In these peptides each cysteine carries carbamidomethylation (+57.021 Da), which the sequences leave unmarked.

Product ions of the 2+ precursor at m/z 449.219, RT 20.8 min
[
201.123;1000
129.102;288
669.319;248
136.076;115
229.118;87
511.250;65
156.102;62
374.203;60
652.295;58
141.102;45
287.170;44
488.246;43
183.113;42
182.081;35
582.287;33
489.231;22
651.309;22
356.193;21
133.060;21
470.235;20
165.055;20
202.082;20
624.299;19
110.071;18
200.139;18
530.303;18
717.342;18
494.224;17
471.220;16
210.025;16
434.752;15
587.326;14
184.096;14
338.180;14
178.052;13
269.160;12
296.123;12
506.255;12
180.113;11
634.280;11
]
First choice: DISAKSNY (99%)
Mods: none
Calculated monoisotopic mass: 896.4240 Da
Intensity explained: 70%
Bond coverage: 5 of 7
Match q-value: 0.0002
Protein match: GTP-binding nuclear protein Ran (RAN, P62826)
Location: 148-155
Taxon: Homo sapiens
Precursor neutral mass: 896.423 Da
Fragment annotation:
imm(Y): 136.076
y1+: 182.081
int AK: 200.139
a2+: 201.123
int SN: 202.082
b2+: 229.118
int SAK-H2O: 269.160
int SAK: 287.170
y2+: 296.123
int SAKS: 374.203
y4-NH3+: 494.224
y4+: 511.250
y5+: 582.287
y6-H2O+: 651.309
y6-NH3+: 652.295
y6+: 669.319

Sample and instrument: The sample analysed here came from Homo sapiens. Sample details: material: prefrontal cortex, sarkosyl-insoluble filament extract; clinical group: FTLD-TDP type C; extract: sarkosyl-insoluble, chymotrypsin digest; fraction: 1. Protein cleavage by chymotrypsin. Acquired on Q Exactive Plus with HCD.